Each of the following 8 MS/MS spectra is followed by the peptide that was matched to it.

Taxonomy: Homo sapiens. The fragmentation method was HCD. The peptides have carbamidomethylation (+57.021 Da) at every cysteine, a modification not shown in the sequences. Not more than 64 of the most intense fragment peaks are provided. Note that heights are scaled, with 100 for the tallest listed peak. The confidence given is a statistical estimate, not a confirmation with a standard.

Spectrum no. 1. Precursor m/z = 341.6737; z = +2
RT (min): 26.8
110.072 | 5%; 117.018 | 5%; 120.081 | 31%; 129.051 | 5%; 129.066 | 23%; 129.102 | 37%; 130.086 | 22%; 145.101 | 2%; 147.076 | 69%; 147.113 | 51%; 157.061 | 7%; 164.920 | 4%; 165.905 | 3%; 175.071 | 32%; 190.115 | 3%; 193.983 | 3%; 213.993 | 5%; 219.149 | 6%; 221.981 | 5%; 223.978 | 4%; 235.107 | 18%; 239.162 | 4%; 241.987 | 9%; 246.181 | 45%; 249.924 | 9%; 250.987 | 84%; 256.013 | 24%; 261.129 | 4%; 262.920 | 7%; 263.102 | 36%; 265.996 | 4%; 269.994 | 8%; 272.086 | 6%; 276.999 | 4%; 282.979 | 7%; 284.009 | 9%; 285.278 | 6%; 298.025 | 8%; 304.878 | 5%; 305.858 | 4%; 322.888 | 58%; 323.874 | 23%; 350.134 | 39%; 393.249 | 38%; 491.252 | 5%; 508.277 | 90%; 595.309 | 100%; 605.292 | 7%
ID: SSDFVK (confident)
Error: -0.7 ppm; Intensity explained: 64%; Backbone bonds with an ion: 5 of 5; Neutral mass: 681.333 Da
Identified fragments:
110.072 | 5% = unknown; 117.018 | 5% = unknown; 120.081 | 31% = F immonium; 129.051 | 5% = unknown; 129.066 | 23% = unknown; 129.102 | 37% = y1-H2O+; 130.086 | 22% = y1-NH3+; 145.101 | 2% = unknown; 147.076 | 69% = a2+; 147.113 | 51% = y1+; 157.061 | 7% = b2-H2O+; 164.920 | 4% = unknown; 165.905 | 3% = unknown; 175.071 | 32% = b2+; 190.115 | 3% = unknown; 193.983 | 3% = unknown; 213.993 | 5% = unknown; 219.149 | 6% = unknown; 221.981 | 5% = unknown; 223.978 | 4% = unknown; 235.107 | 18% = int. DF-CO; 239.162 | 4% = unknown; 241.987 | 9% = unknown; 246.181 | 45% = y2+; 249.924 | 9% = unknown; 250.987 | 84% = unknown; 256.013 | 24% = unknown; 261.129 | 4% = unknown; 262.920 | 7% = unknown; 263.102 | 36% = int. DF; 265.996 | 4% = unknown; 269.994 | 8% = unknown; 272.086 | 6% = b3-H2O+; 276.999 | 4% = unknown; 282.979 | 7% = unknown; 284.009 | 9% = unknown; 285.278 | 6% = unknown; 298.025 | 8% = unknown; 304.878 | 5% = unknown; 305.858 | 4% = unknown; 322.888 | 58% = unknown; 323.874 | 23% = unknown; 350.134 | 39% = int. SDF; 393.249 | 38% = y3+; 491.252 | 5% = y4-NH3+; 508.277 | 90% = y4+; 595.309 | 100% = y5+; 605.292 | 7% = unknown

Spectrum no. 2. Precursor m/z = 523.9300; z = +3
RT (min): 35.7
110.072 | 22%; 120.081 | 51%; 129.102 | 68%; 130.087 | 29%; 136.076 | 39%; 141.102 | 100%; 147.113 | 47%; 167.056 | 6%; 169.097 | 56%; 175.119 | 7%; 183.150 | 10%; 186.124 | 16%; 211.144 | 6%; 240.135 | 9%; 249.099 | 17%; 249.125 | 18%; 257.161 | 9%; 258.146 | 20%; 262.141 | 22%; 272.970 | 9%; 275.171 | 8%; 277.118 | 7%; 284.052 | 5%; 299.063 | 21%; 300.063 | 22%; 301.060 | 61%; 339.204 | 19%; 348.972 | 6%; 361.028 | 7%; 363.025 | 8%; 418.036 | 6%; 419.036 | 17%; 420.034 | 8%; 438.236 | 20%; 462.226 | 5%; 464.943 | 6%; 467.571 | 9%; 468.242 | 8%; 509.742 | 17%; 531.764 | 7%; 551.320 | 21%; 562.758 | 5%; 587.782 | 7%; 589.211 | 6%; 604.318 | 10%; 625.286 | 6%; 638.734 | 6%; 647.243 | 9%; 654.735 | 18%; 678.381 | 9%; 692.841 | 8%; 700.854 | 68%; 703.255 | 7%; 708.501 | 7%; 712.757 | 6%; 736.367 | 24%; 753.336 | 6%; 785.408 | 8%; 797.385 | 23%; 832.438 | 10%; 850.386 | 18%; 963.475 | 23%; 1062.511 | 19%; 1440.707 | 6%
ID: PAPLQHQMDIYQK with an M+1 precursor (fairly confident)
Intensity explained: 56%; Backbone bonds with an ion: 8 of 12; Neutral mass: 1568.768 Da (M+1 peak)
Identified fragments:
110.072 | 22% = H immonium; 120.081 | 51% = unknown; 129.102 | 68% = y1-H2O+; 130.087 | 29% = y1-NH3+; 136.076 | 39% = Y immonium; 141.102 | 100% = a2+; 147.113 | 47% = y1+; 167.056 | 6% = unknown; 169.097 | 56% = b2+; 175.119 | 7% = unknown; 183.150 | 10% = int. PL-CO; 186.124 | 16% = unknown; 211.144 | 6% = int. PL; 240.135 | 9% = unknown; 249.099 | 17% = unknown; 249.125 | 18% = unknown; 257.161 | 9% = y2-H2O+; 258.146 | 20% = y2-NH3+; 262.141 | 22% = unknown; 272.970 | 9% = unknown; 275.171 | 8% = y2+; 277.118 | 7% = unknown; 284.052 | 5% = unknown; 299.063 | 21% = unknown; 300.063 | 22% = unknown; 301.060 | 61% = unknown; 339.204 | 19% = int. PLQ; 348.972 | 6% = unknown; 361.028 | 7% = unknown; 363.025 | 8% = unknown; 418.036 | 6% = unknown; 419.036 | 17% = unknown; 420.034 | 8% = unknown; 438.236 | 20% = y3+; 462.226 | 5% = unknown; 464.943 | 6% = unknown; 467.571 | 9% = y11+++; 468.242 | 8% = unknown; 509.742 | 17% = b9++; 531.764 | 7% = y8++; 551.320 | 21% = y4+; 562.758 | 5% = unknown; 587.782 | 7% = unknown; 589.211 | 6% = unknown; 604.318 | 10% = int. PLQHQ; 625.286 | 6% = unknown; 638.734 | 6% = unknown; 647.243 | 9% = unknown; 654.735 | 18% = unknown; 678.381 | 9% = unknown; 692.841 | 8% = unknown; 700.854 | 68% = y11++; 703.255 | 7% = unknown; 708.501 | 7% = unknown; 712.757 | 6% = unknown; 736.367 | 24% = y12++; 753.336 | 6% = unknown; 785.408 | 8% = unknown; 797.385 | 23% = y6+; 832.438 | 10% = unknown; 850.386 | 18% = unknown; 963.475 | 23% = unknown; 1062.511 | 19% = y8+; 1440.707 | 6% = unknown

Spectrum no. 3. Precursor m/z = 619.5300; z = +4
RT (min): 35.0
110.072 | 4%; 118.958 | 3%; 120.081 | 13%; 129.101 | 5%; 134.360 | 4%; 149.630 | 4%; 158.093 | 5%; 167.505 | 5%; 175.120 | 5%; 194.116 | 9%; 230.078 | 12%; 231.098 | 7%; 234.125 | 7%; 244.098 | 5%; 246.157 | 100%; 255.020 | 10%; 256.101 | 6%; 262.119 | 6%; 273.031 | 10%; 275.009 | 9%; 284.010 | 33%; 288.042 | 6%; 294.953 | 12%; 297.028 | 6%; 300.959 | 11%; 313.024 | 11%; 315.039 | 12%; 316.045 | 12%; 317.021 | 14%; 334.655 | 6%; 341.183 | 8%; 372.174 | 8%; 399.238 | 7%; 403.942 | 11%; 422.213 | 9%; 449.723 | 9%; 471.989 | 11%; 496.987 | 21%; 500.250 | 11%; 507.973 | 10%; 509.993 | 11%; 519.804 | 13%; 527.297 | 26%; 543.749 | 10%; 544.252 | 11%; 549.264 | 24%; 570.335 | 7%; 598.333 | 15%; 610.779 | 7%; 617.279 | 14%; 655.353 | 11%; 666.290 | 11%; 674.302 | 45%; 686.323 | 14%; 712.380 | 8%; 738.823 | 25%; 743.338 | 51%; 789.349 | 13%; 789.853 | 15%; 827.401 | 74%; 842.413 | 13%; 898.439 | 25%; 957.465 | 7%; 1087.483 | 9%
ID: LREQAGGDATENFEDVGHSTDAR (fairly confident)
Error: -6.0 ppm; Intensity explained: 66%; Backbone bonds with an ion: 17 of 22; Neutral mass: 2474.091 Da
Identified fragments:
110.072 | 4% = H immonium; 118.958 | 3% = unknown; 120.081 | 13% = F immonium; 129.101 | 5% = unknown; 134.360 | 4% = unknown; 149.630 | 4% = unknown; 158.093 | 5% = y1-NH3+; 167.505 | 5% = unknown; 175.120 | 5% = y1+; 194.116 | 9% = unknown; 230.078 | 12% = int. GGD; 231.098 | 7% = int. TE; 234.125 | 7% = int. NF-CO; 244.098 | 5% = unknown; 246.157 | 100% = y2+; 255.020 | 10% = unknown; 256.101 | 6% = unknown; 262.119 | 6% = int. NF; 273.031 | 10% = unknown; 275.009 | 9% = unknown; 284.010 | 33% = unknown; 288.042 | 6% = unknown; 294.953 | 12% = unknown; 297.028 | 6% = unknown; 300.959 | 11% = unknown; 313.024 | 11% = unknown; 315.039 | 12% = unknown; 316.045 | 12% = unknown; 317.021 | 14% = unknown; 334.655 | 6% = y6-H2O++; 341.183 | 8% = unknown; 372.174 | 8% = y7++; 399.238 | 7% = b3+; 403.942 | 11% = unknown; 422.213 | 9% = unknown; 449.723 | 9% = b9++; 471.989 | 11% = unknown; 496.987 | 21% = unknown; 500.250 | 11% = b10++; 507.973 | 10% = unknown; 509.993 | 11% = unknown; 519.804 | 13% = unknown; 527.297 | 26% = b4+; 543.749 | 10% = y10++; 544.252 | 11% = y10++ M+1; 549.264 | 24% = y5+; 570.335 | 7% = a5+; 598.333 | 15% = b5+; 610.779 | 7% = unknown; 617.279 | 14% = y11++; 655.353 | 11% = b6+; 666.290 | 11% = unknown; 674.302 | 45% = y12++; 686.323 | 14% = y6+; 712.380 | 8% = b7+; 738.823 | 25% = y13++; 743.338 | 51% = y7+; 789.349 | 13% = y14++; 789.853 | 15% = y14++ M+1; 827.401 | 74% = b8+; 842.413 | 13% = y8+; 898.439 | 25% = b9+; 957.465 | 7% = unknown; 1087.483 | 9% = unknown

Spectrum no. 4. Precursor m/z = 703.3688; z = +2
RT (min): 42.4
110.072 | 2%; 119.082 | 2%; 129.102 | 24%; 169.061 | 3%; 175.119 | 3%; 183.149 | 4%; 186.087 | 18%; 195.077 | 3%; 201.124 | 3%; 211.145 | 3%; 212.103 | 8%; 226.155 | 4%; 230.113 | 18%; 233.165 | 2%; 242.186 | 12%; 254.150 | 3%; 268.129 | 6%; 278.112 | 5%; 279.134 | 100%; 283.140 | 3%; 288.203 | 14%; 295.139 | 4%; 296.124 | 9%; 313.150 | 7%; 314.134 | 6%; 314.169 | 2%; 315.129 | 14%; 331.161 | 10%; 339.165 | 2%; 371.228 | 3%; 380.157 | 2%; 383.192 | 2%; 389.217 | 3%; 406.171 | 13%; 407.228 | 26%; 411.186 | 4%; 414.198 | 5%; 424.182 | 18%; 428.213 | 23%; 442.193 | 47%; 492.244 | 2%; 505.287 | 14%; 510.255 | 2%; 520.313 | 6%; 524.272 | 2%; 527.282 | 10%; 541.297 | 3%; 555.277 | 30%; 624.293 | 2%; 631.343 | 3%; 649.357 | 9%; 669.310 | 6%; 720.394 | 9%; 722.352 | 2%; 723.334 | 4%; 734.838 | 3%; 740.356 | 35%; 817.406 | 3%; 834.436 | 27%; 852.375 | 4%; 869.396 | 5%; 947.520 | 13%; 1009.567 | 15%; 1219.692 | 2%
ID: QTTQINAELKPY (confident)
Error: -1.3 ppm; Intensity explained: 67%; Backbone bonds with an ion: 9 of 11; Neutral mass: 1404.723 Da
Identified fragments:
110.072 | 2% = unknown; 119.082 | 2% = unknown; 129.102 | 24% = unknown; 169.061 | 3% = unknown; 175.119 | 3% = unknown; 183.149 | 4% = unknown; 186.087 | 18% = int. NA; 195.077 | 3% = unknown; 201.124 | 3% = unknown; 211.145 | 3% = unknown; 212.103 | 8% = b2-H2O+; 226.155 | 4% = int. KP; 230.113 | 18% = b2+; 233.165 | 2% = unknown; 242.186 | 12% = int. LK; 254.150 | 3% = unknown; 268.129 | 6% = unknown; 278.112 | 5% = unknown; 279.134 | 100% = y2+; 283.140 | 3% = unknown; 288.203 | 14% = unknown; 295.139 | 4% = unknown; 296.124 | 9% = unknown; 313.150 | 7% = b3-H2O+; 314.134 | 6% = b3-NH3+; 314.169 | 2% = int. AEL; 315.129 | 14% = int. NAE; 331.161 | 10% = b3+; 339.165 | 2% = unknown; 371.228 | 3% = int. ELK; 380.157 | 2% = unknown; 383.192 | 2% = unknown; 389.217 | 3% = y3-H2O+; 406.171 | 13% = unknown; 407.228 | 26% = y3+; 411.186 | 4% = unknown; 414.198 | 5% = unknown; 424.182 | 18% = unknown; 428.213 | 23% = int. INAE; 442.193 | 47% = b4-NH3+; 492.244 | 2% = unknown; 505.287 | 14% = unknown; 510.255 | 2% = unknown; 520.313 | 6% = y4+; 524.272 | 2% = unknown; 527.282 | 10% = unknown; 541.297 | 3% = unknown; 555.277 | 30% = b5-NH3+; 624.293 | 2% = unknown; 631.343 | 3% = y5-H2O+; 649.357 | 9% = y5+; 669.310 | 6% = unknown; 720.394 | 9% = y6+; 722.352 | 2% = unknown; 723.334 | 4% = unknown; 734.838 | 3% = unknown; 740.356 | 35% = b7-NH3+; 817.406 | 3% = y7-NH3+; 834.436 | 27% = y7+; 852.375 | 4% = unknown; 869.396 | 5% = b8-NH3+; 947.520 | 13% = y8+; 1009.567 | 15% = unknown; 1219.692 | 2% = unknown

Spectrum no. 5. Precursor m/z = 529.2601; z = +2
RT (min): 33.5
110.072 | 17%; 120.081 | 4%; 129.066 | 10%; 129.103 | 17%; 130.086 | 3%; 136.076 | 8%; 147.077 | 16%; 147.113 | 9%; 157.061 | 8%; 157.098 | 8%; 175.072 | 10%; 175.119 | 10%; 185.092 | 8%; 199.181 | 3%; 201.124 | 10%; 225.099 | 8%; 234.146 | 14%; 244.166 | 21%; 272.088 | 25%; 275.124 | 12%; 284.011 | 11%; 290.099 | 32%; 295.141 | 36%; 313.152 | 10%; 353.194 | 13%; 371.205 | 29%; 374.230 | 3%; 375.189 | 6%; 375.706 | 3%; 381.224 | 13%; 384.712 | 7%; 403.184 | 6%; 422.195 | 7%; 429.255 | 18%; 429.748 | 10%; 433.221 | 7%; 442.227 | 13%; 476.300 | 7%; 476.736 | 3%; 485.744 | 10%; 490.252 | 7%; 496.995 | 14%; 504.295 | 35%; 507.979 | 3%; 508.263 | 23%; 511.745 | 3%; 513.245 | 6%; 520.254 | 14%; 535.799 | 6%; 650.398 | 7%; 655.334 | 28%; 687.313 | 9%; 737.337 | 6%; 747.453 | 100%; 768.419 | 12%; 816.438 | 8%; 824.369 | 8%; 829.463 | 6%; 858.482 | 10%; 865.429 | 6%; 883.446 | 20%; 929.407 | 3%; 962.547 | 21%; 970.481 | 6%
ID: SSDLFHHSK (confident)
Error: +6.4 ppm; Intensity explained: 51%; Backbone bonds with an ion: 8 of 8; Neutral mass: 1056.506 Da
Identified fragments:
110.072 | 17% = H immonium; 120.081 | 4% = F immonium; 129.066 | 10% = unknown; 129.103 | 17% = y1-H2O+; 130.086 | 3% = y1-NH3+; 136.076 | 8% = unknown; 147.077 | 16% = a2+; 147.113 | 9% = y1+; 157.061 | 8% = b2-H2O+; 157.098 | 8% = unknown; 175.072 | 10% = b2+; 175.119 | 10% = unknown; 185.092 | 8% = unknown; 199.181 | 3% = unknown; 201.124 | 10% = unknown; 225.099 | 8% = int. HS; 234.146 | 14% = y2+; 244.166 | 21% = unknown; 272.088 | 25% = b3-H2O+; 275.124 | 12% = int. HH; 284.011 | 11% = unknown; 290.099 | 32% = b3+; 295.141 | 36% = unknown; 313.152 | 10% = unknown; 353.194 | 13% = y3-H2O+; 371.205 | 29% = y3+; 374.230 | 3% = unknown; 375.189 | 6% = a4+; 375.706 | 3% = y6-H2O++; 381.224 | 13% = unknown; 384.712 | 7% = y6++; 403.184 | 6% = b4+; 422.195 | 7% = int. FHH; 429.255 | 18% = unknown; 429.748 | 10% = unknown; 433.221 | 7% = y7-H2O++; 442.227 | 13% = y7++; 476.300 | 7% = unknown; 476.736 | 3% = y8-H2O++; 485.744 | 10% = y8++; 490.252 | 7% = y4-H2O+; 496.995 | 14% = unknown; 504.295 | 35% = unknown; 507.979 | 3% = unknown; 508.263 | 23% = y4+; 511.745 | 3% = unknown; 513.245 | 6% = int. DLFH; 520.254 | 14% = precursor-H2O++; 535.799 | 6% = unknown; 650.398 | 7% = unknown; 655.334 | 28% = y5+; 687.313 | 9% = b6+; 737.337 | 6% = unknown; 747.453 | 100% = unknown; 768.419 | 12% = y6+; 816.438 | 8% = unknown; 824.369 | 8% = b7+; 829.463 | 6% = unknown; 858.482 | 10% = unknown; 865.429 | 6% = y7-H2O+; 883.446 | 20% = y7+; 929.407 | 3% = unknown; 962.547 | 21% = unknown; 970.481 | 6% = y8+

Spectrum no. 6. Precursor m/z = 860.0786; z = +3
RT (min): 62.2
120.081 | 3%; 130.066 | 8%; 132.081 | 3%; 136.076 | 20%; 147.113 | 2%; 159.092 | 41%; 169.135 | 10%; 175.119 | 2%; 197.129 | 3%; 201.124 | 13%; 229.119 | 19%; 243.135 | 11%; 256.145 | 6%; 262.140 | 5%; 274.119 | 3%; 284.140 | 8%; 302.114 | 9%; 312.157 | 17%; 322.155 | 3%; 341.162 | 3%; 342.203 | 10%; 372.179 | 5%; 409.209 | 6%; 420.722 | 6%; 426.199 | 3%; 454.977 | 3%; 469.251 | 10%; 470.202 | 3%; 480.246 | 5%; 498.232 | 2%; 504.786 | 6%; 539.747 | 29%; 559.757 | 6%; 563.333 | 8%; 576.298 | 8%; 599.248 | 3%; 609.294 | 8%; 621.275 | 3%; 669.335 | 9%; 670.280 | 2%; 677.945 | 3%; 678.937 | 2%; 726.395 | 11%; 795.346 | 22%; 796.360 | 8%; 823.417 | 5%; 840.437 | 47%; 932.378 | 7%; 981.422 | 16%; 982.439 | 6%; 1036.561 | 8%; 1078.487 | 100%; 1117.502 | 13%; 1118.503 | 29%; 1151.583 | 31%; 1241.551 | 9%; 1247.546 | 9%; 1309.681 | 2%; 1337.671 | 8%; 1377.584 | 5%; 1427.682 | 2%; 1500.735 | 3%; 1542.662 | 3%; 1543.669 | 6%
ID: LLQHAYNPVDWYPWGQ(deam)EAFDK (confident)
Error: +6.8 ppm; Intensity explained: 70%; Backbone bonds with an ion: 14 of 20; Neutral mass: 2577.214 Da
Identified fragments:
120.081 | 3% = F immonium; 130.066 | 8% = unknown; 132.081 | 3% = unknown; 136.076 | 20% = Y immonium; 147.113 | 2% = y1+; 159.092 | 41% = W immonium; 169.135 | 10% = int. PV-CO; 175.119 | 2% = unknown; 197.129 | 3% = int. PV; 201.124 | 13% = unknown; 229.119 | 19% = unknown; 243.135 | 11% = unknown; 256.145 | 6% = int. PW-CO; 262.140 | 5% = y2+; 274.119 | 3% = int. DW-CO; 284.140 | 8% = int. PW; 302.114 | 9% = int. DW; 312.157 | 17% = int. PVD; 322.155 | 3% = unknown; 341.162 | 3% = int. PWG; 342.203 | 10% = unknown; 372.179 | 5% = unknown; 409.209 | 6% = y3+; 420.722 | 6% = b7++; 426.199 | 3% = int. NPVD; 454.977 | 3% = unknown; 469.251 | 10% = b8++; 470.202 | 3% = int. PWGQ(deam); 480.246 | 5% = y4+; 498.232 | 2% = unknown; 504.786 | 6% = unknown; 539.747 | 29% = y9++; 559.757 | 6% = unknown; 563.333 | 8% = b5+; 576.298 | 8% = b10++; 599.248 | 3% = int. PWGQ(deam)E; 609.294 | 8% = y5+; 621.275 | 3% = y10++; 669.335 | 9% = b11++; 670.280 | 2% = unknown; 677.945 | 3% = unknown; 678.937 | 2% = unknown; 726.395 | 11% = b6+; 795.346 | 22% = y7+; 796.360 | 8% = unknown; 823.417 | 5% = b7-NH3+; 840.437 | 47% = b7+; 932.378 | 7% = unknown; 981.422 | 16% = unknown; 982.439 | 6% = unknown; 1036.561 | 8% = b9+; 1078.487 | 100% = y9+; 1117.502 | 13% = unknown; 1118.503 | 29% = unknown; 1151.583 | 31% = b10+; 1241.551 | 9% = y10+; 1247.546 | 9% = unknown; 1309.681 | 2% = a11+; 1337.671 | 8% = b11+; 1377.584 | 5% = unknown; 1427.682 | 2% = unknown; 1500.735 | 3% = b12+; 1542.662 | 3% = y12+; 1543.669 | 6% = unknown

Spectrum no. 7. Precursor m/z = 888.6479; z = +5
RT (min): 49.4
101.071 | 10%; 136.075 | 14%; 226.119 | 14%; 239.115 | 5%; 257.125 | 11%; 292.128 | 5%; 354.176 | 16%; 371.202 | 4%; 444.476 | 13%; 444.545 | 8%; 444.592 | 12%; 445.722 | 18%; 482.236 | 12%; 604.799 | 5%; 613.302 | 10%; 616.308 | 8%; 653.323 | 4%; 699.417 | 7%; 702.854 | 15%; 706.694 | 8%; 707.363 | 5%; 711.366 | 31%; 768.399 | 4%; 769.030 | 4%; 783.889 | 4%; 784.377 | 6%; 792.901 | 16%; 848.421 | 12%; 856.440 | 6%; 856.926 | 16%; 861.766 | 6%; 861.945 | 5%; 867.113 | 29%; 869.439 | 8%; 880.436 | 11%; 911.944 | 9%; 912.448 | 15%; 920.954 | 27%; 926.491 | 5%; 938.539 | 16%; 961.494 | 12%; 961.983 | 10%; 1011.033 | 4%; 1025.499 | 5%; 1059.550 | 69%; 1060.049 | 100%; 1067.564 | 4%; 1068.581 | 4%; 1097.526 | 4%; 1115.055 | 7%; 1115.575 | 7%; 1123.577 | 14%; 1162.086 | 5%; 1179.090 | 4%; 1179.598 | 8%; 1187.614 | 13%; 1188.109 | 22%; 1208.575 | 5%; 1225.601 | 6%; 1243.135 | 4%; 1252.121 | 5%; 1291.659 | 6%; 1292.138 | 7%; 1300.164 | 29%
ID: QQQPHHIPTSAPVYQQPQQQPVAQSYGGYKEPAAPVSIQR (fairly confident)
Error: -4.0 ppm; Intensity explained: 82%; Backbone bonds with an ion: 17 of 39; Neutral mass: 4438.203 Da
Identified fragments:
101.071 | 10% = a1+; 136.075 | 14% = Y immonium; 226.119 | 14% = int. QP; 239.115 | 5% = b2-H2O+; 257.125 | 11% = b2+; 292.128 | 5% = int. YQ; 354.176 | 16% = int. QQP; 371.202 | 4% = unknown; 444.476 | 13% = unknown; 444.545 | 8% = unknown; 444.592 | 12% = unknown; 445.722 | 18% = unknown; 482.236 | 12% = b4+; 604.799 | 5% = b11-NH3++; 613.302 | 10% = b11++; 616.308 | 8% = int. PVYQQ; 653.323 | 4% = b12-NH3++; 699.417 | 7% = y6+; 702.854 | 15% = b13-NH3++; 706.694 | 8% = y20+++; 707.363 | 5% = unknown; 711.366 | 31% = b13++; 768.399 | 4% = unknown; 769.030 | 4% = unknown; 783.889 | 4% = b14-H2O++; 784.377 | 6% = b14-NH3++; 792.901 | 16% = b14++; 848.421 | 12% = b15-NH3++; 856.440 | 6% = unknown; 856.926 | 16% = b15++; 861.766 | 6% = unknown; 861.945 | 5% = y16++; 867.113 | 29% = y24+++; 869.439 | 8% = b7+; 880.436 | 11% = unknown; 911.944 | 9% = b16-H2O++; 912.448 | 15% = b16-NH3++; 920.954 | 27% = b16++; 926.491 | 5% = unknown; 938.539 | 16% = y9+; 961.494 | 12% = y18++; 961.983 | 10% = unknown; 1011.033 | 4% = y19++; 1025.499 | 5% = unknown; 1059.550 | 69% = y20++; 1060.049 | 100% = y20++ M+1; 1067.564 | 4% = y10+; 1068.581 | 4% = unknown; 1097.526 | 4% = b19++; 1115.055 | 7% = y21-NH3++; 1115.575 | 7% = unknown; 1123.577 | 14% = y21++; 1162.086 | 5% = unknown; 1179.090 | 4% = y22-NH3++; 1179.598 | 8% = y22-NH3++ M+1; 1187.614 | 13% = y22++; 1188.109 | 22% = y22++ M+1; 1208.575 | 5% = b11-NH3+; 1225.601 | 6% = b11+; 1243.135 | 4% = y23-NH3++; 1252.121 | 5% = unknown; 1291.659 | 6% = y24-NH3++; 1292.138 | 7% = unknown; 1300.164 | 29% = y24++

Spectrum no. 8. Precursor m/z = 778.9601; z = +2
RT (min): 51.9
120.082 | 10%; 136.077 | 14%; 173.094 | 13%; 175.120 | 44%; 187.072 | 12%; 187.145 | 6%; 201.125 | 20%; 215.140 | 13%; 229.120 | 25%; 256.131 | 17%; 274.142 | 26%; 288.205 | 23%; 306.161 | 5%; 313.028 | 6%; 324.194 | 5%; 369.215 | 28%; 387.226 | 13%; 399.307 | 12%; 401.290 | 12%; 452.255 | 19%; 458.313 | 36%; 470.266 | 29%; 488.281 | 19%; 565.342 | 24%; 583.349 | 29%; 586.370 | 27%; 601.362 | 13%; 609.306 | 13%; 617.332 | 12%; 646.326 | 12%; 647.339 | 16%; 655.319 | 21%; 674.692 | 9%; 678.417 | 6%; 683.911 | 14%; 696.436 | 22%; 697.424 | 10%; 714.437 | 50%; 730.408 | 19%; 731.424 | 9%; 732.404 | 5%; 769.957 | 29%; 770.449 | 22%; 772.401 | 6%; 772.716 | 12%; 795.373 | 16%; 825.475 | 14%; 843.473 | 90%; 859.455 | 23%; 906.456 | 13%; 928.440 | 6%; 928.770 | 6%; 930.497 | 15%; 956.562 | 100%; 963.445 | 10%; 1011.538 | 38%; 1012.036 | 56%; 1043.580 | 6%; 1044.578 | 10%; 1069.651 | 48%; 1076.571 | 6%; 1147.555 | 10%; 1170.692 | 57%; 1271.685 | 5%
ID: TATLTLLEQQGLIR (confident)
Error: +7.9 ppm; Intensity explained: 53%; Backbone bonds with an ion: 11 of 13; Neutral mass: 1555.906 Da
Identified fragments:
120.082 | 10% = unknown; 136.077 | 14% = unknown; 173.094 | 13% = b2+; 175.120 | 44% = y1+; 187.072 | 12% = unknown; 187.145 | 6% = int. TL-CO; 201.125 | 20% = unknown; 215.140 | 13% = int. TL; 229.120 | 25% = unknown; 256.131 | 17% = b3-H2O+; 274.142 | 26% = b3+; 288.205 | 23% = y2+; 306.161 | 5% = unknown; 313.028 | 6% = unknown; 324.194 | 5% = unknown; 369.215 | 28% = b4-H2O+; 387.226 | 13% = b4+; 399.307 | 12% = unknown; 401.290 | 12% = y3+; 452.255 | 19% = unknown; 458.313 | 36% = y4+; 470.266 | 29% = b5-H2O+; 488.281 | 19% = b5+; 565.342 | 24% = unknown; 583.349 | 29% = b6-H2O+; 586.370 | 27% = y5+; 601.362 | 13% = b6+; 609.306 | 13% = unknown; 617.332 | 12% = unknown; 646.326 | 12% = unknown; 647.339 | 16% = unknown; 655.319 | 21% = unknown; 674.692 | 9% = unknown; 678.417 | 6% = unknown; 683.911 | 14% = y12-H2O++; 696.436 | 22% = b7-H2O+; 697.424 | 10% = unknown; 714.437 | 50% = b7+; 730.408 | 19% = unknown; 731.424 | 9% = unknown; 732.404 | 5% = unknown; 769.957 | 29% = precursor-H2O++; 770.449 | 22% = precursor-NH3++; 772.401 | 6% = unknown; 772.716 | 12% = unknown; 795.373 | 16% = unknown; 825.475 | 14% = b8-H2O+; 843.473 | 90% = unknown; 859.455 | 23% = unknown; 906.456 | 13% = unknown; 928.440 | 6% = unknown; 928.770 | 6% = unknown; 930.497 | 15% = unknown; 956.562 | 100% = y8+; 963.445 | 10% = unknown; 1011.538 | 38% = unknown; 1012.036 | 56% = unknown; 1043.580 | 6% = unknown; 1044.578 | 10% = unknown; 1069.651 | 48% = y9+; 1076.571 | 6% = unknown; 1147.555 | 10% = unknown; 1170.692 | 57% = y10+; 1271.685 | 5% = unknown